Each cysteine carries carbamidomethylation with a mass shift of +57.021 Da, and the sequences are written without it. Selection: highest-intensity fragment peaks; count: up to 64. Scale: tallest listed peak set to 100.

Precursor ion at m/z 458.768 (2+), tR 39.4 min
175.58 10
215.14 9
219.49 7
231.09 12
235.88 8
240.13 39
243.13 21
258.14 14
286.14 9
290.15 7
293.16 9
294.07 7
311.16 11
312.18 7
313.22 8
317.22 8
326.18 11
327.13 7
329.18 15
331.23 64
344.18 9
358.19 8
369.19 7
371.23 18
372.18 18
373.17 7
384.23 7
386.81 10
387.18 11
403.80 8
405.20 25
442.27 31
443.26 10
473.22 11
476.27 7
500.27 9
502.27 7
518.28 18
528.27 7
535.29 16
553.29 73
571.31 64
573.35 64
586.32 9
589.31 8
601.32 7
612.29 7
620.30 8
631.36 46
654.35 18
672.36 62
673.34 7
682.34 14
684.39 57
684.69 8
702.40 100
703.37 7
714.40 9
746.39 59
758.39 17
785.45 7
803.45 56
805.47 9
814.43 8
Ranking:
* LTELEKAL 0.99
Formula: C41H73N9O14
Monoisotopic mass: 915.5277 Da
Protein's organism: Homo sapiens
Neutral mass: 915.521 Da
Termini: one end was not made by the enzyme
Fragment assignments:
215.14 b2+
313.22 y3-H2O+
326.18 b3-H2O+
329.18 internal EKA
331.23 y3+
344.18 b3+
371.23 internal LEK
372.18 internal ELE
442.27 y4-H2O+
473.22 internal TELE
500.27 internal ELEK
573.35 y5+
586.32 b5+
684.39 y6-H2O+
702.40 y6+
714.40 b6+
785.45 b7+
803.45 y7+

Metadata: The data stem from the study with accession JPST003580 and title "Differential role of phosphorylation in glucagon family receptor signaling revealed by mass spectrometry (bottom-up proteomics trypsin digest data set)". The biological material was derived from Homo sapiens. Sample conditions: strain: FreeStyle 293-F; material: cells; treatment: vehicle (DMSO); time: 10 min. Digestion: trypsin.